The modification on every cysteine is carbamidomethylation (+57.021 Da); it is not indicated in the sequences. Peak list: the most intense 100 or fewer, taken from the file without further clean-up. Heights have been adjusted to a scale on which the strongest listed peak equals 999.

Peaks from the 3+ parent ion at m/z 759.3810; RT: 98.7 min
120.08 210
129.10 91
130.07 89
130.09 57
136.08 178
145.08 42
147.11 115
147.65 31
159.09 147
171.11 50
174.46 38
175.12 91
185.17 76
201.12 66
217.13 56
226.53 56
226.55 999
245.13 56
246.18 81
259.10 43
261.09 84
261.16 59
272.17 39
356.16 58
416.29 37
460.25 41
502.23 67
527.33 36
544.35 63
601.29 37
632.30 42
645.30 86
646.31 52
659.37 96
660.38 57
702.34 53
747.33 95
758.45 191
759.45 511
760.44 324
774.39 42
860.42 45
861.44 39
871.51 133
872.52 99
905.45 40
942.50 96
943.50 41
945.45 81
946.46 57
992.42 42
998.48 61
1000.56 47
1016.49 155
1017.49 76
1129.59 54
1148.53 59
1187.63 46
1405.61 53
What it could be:
- VPFQETWGAMEELVDQGLVK | 0.99
PTMs: none | Monoisotopic mass: 2275.1195 Da | Explained intensity: 30% | Backbone bonds with an ion: 12 of 19 | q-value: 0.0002 | Protein: NADP-dependent oxidoreductase domain-containing protein (FOMPIDRAFT_1023202, S8FJB3) | Residues the ladder does not order: V1-E5, W7-G8, L13-V14, G17-L18
Peak identities: 120.08 immonium F, 129.10 y1-H2O, 130.09 y1-NH3, 147.11 y1, 159.09 immonium W, 246.18 y2, 416.29 y4, 502.23 int(PFQE), 527.33 y5-NH3, 544.35 y5, 601.29 b5, 659.37 y6, 660.38 y6 isotope, 702.34 b6, 945.45 b8, 946.46 b8 isotope, 998.48 b9-H2O, 1000.56 y9, 1016.49 b9, 1017.49 b9 isotope, 1129.59 y10, 1405.61 b12

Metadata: Sample origin: Fomitopsis pinicola. Proteolysis: trypsin. The mass spectrometer used for acquisition was Orbitrap Exploris 480.